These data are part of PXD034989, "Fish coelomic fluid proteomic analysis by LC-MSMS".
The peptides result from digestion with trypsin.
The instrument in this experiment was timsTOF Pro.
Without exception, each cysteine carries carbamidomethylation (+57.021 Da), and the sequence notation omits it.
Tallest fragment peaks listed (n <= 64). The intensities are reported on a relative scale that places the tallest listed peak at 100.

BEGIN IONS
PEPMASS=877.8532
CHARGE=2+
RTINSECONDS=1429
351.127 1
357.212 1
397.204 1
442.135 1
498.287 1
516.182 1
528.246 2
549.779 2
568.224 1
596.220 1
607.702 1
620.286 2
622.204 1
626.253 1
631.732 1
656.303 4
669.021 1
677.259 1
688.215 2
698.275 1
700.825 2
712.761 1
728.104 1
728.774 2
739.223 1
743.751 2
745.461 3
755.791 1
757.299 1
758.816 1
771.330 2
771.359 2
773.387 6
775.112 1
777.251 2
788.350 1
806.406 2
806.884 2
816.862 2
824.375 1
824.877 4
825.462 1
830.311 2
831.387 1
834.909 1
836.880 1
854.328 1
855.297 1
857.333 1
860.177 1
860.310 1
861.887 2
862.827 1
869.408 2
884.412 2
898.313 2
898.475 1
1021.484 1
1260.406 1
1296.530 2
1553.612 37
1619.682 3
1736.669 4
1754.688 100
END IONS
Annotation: 397.204 y_3 +SYK, 656.303 y_5 +CV, 771.330 y_6 +D, 884.412 y_7 +I, 1296.530 y_10 +HCD, 728.774 y_11 2+ +C, 1553.612 y_12 +P, 596.220 b_5, 442.135 b_4-NH3, 739.223 b_6-NH3, 568.224 a_5, 1754.688 prec
Best match: SNPCHCDIDCVSYK
Est. probability: 99%
Lower-ranked matches: nothing close
Modifications: only the fixed ones
Theoretical neutral mass: 1753.6858 Da
Mass error: +3.4 ppm
Intensity explained: 65%
Backbone bonds with an ion: 8 of 13
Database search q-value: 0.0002
Residues the ladder does not order: S1-N2, C6-D7, C10-V11, S12-K14